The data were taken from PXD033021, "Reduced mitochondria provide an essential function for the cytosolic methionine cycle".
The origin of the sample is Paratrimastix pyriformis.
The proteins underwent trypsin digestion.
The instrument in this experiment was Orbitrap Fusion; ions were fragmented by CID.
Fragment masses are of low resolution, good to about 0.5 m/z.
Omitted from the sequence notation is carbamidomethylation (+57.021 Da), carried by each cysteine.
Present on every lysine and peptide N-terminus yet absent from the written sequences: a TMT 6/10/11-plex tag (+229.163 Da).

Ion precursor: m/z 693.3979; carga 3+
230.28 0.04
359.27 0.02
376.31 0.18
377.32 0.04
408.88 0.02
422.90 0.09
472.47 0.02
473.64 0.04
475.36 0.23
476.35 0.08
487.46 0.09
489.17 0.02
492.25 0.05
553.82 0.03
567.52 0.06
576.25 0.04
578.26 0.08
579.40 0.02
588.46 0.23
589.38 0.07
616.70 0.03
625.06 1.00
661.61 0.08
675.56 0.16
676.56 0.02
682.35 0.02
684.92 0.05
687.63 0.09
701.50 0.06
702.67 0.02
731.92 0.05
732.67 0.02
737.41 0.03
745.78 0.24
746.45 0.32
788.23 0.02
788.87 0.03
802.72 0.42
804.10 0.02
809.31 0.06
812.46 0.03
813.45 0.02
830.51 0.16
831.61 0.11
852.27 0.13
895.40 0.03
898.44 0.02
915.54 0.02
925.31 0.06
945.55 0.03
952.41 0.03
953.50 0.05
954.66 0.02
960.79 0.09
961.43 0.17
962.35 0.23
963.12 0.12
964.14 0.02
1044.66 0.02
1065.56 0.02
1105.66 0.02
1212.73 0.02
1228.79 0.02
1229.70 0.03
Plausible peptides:
  KQEECDELLVK (prob. 99%)
Monoisotopic mass: 2077.1698 Da; Bond coverage: 9 of 10; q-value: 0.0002; Taxon: Paratrimastix pyriformis; Precursor neutral mass: 2077.172 Da; Order not shown by the fragments: Q2-E3
Ion assignments:
230.28 0.04 = none
359.27 0.02 = y1-NH3
376.31 0.18 = y1
377.32 0.04 = y1+i
408.88 0.02 = none
422.90 0.09 = b3(2+)
472.47 0.02 = none
473.64 0.04 = none
475.36 0.23 = y2
476.35 0.08 = y2+i
487.46 0.09 = b4(2+)
489.17 0.02 = none
492.25 0.05 = none
553.82 0.03 = none
567.52 0.06 = b5(2+)
576.25 0.04 = none
578.26 0.08 = none
579.40 0.02 = none
588.46 0.23 = y3
589.38 0.07 = y3+i
616.70 0.03 = none
625.06 1.00 = b6(2+)
661.61 0.08 = none
675.56 0.16 = none
676.56 0.02 = none
682.35 0.02 = none
684.92 0.05 = none
687.63 0.09 = none
701.50 0.06 = y4
702.67 0.02 = y4+i
731.92 0.05 = none
732.67 0.02 = none
737.41 0.03 = none
745.78 0.24 = b8(2+)
746.45 0.32 = y10(2+)
788.23 0.02 = none
788.87 0.03 = none
802.72 0.42 = b9(2+)
804.10 0.02 = none
809.31 0.06 = none
812.46 0.03 = none
813.45 0.02 = none
830.51 0.16 = y5
831.61 0.11 = y5+i
852.27 0.13 = b10(2+)
895.40 0.03 = none
898.44 0.02 = none
915.54 0.02 = none
925.31 0.06 = none
945.55 0.03 = y6
952.41 0.03 = none
953.50 0.05 = none
954.66 0.02 = none
960.79 0.09 = none
961.43 0.17 = none
962.35 0.23 = none
963.12 0.12 = none
964.14 0.02 = none
1044.66 0.02 = none
1065.56 0.02 = none
1105.66 0.02 = y7
1212.73 0.02 = none
1228.79 0.02 = none
1229.70 0.03 = none